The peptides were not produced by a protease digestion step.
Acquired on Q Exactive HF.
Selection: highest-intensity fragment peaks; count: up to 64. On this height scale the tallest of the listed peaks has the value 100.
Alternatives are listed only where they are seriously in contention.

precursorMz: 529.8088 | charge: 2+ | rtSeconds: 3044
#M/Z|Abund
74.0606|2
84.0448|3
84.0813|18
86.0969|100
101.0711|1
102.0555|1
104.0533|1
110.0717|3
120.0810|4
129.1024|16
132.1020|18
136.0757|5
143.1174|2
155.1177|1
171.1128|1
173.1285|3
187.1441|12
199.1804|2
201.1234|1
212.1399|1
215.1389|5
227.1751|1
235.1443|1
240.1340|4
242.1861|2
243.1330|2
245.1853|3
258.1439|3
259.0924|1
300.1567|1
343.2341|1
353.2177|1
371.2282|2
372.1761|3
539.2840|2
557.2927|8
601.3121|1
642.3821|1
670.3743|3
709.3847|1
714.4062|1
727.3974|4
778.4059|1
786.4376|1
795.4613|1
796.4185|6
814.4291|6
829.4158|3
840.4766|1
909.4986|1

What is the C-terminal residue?
Leucine or isoleucine, written L/I.

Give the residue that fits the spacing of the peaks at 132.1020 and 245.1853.
The residue mass of leucine or isoleucine (L/I) is 113.0841, which matches the gap of 113.0833.

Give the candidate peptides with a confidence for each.
KEEGILGSIL
Conf.: 99%
Not ruled out: none close

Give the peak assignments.
E-H2O immonium 84.0448; K-NH3 immonium 84.0813; L/I immonium 86.0969; E immonium 102.0555; y1 132.1020; int. GI-CO 143.1174; int. GI 171.1128; int. SI-CO 173.1285; int. SI 201.1234; y2-H2O 227.1751; b2-H2O 240.1340; y2 245.1853; b2 258.1439; int. EE 259.0924; int. EGI 300.1567; y4-H2O 371.2282; b5-H2O 539.2840; b5 557.2927; a6 642.3821; b6 670.3743; b7-H2O 709.3847; b7 727.3974; a8 786.4376; b8-H2O 796.4185; b8 814.4291; b9-H2O 909.4986

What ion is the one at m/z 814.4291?
What appears at m/z 814.4291 is b8, namely the first 8 residues (KEEGILGS), charge 1+.

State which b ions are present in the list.
b2, b5, b6, b7 and b8.